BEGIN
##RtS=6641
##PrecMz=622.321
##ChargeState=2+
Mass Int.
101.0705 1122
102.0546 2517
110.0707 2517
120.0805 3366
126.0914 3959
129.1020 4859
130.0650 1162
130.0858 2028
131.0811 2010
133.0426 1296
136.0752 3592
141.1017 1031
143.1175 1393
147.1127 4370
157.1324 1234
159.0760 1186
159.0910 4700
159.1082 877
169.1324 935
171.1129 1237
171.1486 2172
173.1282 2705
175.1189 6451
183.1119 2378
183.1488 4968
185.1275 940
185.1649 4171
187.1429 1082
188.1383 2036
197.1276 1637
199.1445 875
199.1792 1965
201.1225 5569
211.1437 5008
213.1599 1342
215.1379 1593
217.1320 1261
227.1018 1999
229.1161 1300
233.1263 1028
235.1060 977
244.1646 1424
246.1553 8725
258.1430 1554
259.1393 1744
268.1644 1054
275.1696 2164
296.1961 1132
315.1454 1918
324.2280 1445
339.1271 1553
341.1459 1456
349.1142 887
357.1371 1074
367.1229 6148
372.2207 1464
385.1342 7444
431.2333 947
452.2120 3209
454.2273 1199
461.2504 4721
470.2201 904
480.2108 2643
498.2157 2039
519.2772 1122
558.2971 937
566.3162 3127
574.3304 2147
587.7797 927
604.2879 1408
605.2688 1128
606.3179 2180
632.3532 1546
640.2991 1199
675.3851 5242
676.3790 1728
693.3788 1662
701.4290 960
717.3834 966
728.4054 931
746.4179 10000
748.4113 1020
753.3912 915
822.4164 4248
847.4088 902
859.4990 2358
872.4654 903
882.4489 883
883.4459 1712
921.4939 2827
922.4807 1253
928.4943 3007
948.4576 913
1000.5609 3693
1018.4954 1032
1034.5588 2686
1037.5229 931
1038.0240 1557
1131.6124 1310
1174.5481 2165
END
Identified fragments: [(147.1127, "y1 +K"), (275.1696, "y2 +Q"), (461.2504, "y3 +W"), (574.3304, "y4 +I"), (675.3851, "y5 +T"), (746.4179, "y6 +A"), (859.4990, "y7 +I"), (385.1342, "b4"), (498.2157, "b5 +I"), (129.1020, "y1-H2O"), (130.0858, "y1-NH3"), (258.1430, "y2-NH3"), (728.4054, "y6-H2O"), (558.2971, "y10-NH3++"), (367.1229, "b4-H2O"), (480.2108, "b5-H2O"), (357.1371, "a4"), (470.2201, "a5"), (101.0705, "Imm-Q"), (159.0910, "Imm-W")]
Possible peptides:
- (-17.03)-QDGTIATIWQK | 99%
Monoisotopic mass: 1242.6245 Da
Matched intensity: 30%
Cleavages seen: 7 of 10
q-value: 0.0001
Order not fixed by the main ion series: Q1-T4

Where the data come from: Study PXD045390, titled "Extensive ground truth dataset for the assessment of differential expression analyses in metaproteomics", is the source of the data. The proteins had been digested by trypsin. Instrument used: Orbitrap Exploris 480. Fragmentation used: HCD.